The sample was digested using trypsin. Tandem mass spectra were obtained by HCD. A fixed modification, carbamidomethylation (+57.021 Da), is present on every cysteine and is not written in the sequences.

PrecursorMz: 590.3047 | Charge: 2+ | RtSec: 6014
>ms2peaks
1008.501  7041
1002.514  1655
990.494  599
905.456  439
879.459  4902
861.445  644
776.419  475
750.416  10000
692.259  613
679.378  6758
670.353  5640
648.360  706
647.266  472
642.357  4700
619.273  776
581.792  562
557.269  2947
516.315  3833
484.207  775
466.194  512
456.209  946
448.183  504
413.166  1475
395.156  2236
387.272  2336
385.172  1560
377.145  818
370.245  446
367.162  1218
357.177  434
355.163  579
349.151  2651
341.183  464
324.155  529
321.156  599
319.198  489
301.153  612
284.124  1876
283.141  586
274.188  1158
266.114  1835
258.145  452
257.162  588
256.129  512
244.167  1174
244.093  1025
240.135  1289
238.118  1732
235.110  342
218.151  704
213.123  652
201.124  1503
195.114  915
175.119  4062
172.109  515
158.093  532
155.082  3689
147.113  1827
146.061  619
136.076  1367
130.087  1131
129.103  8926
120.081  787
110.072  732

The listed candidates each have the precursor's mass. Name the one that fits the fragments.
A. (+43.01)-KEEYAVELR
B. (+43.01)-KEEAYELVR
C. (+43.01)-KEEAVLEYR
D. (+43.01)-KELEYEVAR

Answer: B ((+43.01)-KEEAYELVR). Ion types: b and y; matched: 7 for A, 10 for B, 7 for C and 5 for D.

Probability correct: 99%
Assigned peaks: imm Y 136.076, y1-NH3 158.093, b1 172.109, y1 175.119, int AY 235.110, y2-NH3 257.162, y2 274.188, b2-H2O 283.141, b2-NH3 284.124, b2 301.153, y3-NH3 370.245, y3 387.272, b3-NH3 413.166, b4-NH3 484.207, y4 516.315, precursor-NH3++ 581.792, b5-NH3 647.266, y5 679.378, y6 750.416, y7-H2O 861.445, y7 879.459, y8-H2O 990.494, y8 1008.501